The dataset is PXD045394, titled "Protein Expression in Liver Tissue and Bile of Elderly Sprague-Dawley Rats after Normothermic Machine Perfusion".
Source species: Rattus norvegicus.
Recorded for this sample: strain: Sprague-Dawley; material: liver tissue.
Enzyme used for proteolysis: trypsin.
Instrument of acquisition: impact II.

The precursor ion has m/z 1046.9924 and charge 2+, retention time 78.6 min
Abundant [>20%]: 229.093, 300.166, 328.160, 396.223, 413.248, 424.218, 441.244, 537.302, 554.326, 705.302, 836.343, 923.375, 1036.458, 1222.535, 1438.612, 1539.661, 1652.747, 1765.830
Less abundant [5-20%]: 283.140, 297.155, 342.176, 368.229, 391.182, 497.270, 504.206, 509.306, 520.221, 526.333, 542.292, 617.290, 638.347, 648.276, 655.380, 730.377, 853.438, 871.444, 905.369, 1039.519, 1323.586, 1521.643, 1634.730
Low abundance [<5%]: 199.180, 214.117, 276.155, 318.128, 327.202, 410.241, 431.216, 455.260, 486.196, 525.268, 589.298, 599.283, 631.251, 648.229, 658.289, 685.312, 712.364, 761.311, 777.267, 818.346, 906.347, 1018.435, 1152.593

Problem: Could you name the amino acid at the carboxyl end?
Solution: K = lysine.

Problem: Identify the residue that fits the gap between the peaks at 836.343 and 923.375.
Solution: The match is serine (S): gap 87.032, residue mass 87.032.

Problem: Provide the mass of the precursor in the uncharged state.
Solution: 2091.970 Da; that is (m/z − 1.00728) times 2.

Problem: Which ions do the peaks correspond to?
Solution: internal-NV = 214.117 | b3 = 229.093 | y2 = 276.155 | a4 = 300.166 | internal-TDT = 318.128 | internal-NVL = 327.202 | b4 = 328.160 | y3 = 391.182 | a5 = 413.248 | b5-NH3 = 424.218 | b5 = 441.244 | internal-TDTW = 504.206 | y4 = 520.221 | a6 = 526.333 | b6-NH3 = 537.302 | b6 = 554.326 | y5-NH3 = 631.251 | b7-NH3 = 638.347 | y5 = 648.276 | b7 = 655.380 | y6 = 705.302 | y7 = 836.343 | b9-H2O = 853.438 | b9 = 871.444 | y8-H2O = 905.369 | y8-NH3 = 906.347 | y8 = 923.375 | y9 = 1036.458 | b10-H2O = 1039.519 | b11-H2O = 1152.593 | y10 = 1222.535 | y11 = 1323.586 | y12 = 1438.612 | y13-H2O = 1521.643 | y13 = 1539.661 | y14-H2O = 1634.730 | y14 = 1652.747 | y15 = 1765.830

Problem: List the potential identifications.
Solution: GGNVLITDTWISMGQEDEK, probability 99%